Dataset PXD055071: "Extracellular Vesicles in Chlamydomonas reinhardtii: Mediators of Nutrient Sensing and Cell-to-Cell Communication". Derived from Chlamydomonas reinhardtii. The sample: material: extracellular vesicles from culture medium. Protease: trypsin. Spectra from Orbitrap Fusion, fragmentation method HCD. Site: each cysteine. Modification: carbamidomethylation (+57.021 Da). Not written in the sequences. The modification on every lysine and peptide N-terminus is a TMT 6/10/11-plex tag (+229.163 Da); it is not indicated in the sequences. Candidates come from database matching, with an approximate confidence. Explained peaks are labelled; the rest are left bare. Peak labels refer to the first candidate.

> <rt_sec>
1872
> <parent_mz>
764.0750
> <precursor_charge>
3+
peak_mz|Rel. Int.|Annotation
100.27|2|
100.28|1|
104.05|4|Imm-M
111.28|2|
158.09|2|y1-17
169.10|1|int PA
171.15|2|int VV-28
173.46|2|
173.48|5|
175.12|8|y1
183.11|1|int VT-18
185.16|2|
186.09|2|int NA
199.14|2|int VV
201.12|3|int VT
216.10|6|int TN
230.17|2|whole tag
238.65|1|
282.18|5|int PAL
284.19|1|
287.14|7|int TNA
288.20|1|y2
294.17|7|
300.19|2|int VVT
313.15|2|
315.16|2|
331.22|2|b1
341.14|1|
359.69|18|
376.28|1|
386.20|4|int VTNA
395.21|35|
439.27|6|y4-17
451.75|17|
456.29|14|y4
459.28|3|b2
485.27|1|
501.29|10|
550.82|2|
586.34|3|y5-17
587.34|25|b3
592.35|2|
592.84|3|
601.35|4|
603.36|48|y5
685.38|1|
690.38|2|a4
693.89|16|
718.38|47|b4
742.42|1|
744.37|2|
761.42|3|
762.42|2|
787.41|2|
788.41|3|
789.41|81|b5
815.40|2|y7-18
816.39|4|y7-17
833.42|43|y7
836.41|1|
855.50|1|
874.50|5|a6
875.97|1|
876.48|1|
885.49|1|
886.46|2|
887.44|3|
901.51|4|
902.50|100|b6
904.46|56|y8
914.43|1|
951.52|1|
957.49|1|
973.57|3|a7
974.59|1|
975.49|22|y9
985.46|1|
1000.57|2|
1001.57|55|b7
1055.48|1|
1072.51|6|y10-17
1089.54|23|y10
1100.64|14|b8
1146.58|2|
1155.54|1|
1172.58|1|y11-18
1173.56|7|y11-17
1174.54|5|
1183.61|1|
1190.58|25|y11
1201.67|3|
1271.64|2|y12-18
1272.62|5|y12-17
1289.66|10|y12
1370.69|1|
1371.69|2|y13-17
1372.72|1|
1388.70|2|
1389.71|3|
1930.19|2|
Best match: TQQMALVVTNAAN[+0.9840]DFPALR (40%)
Measured neutral mass: 2289.203 Da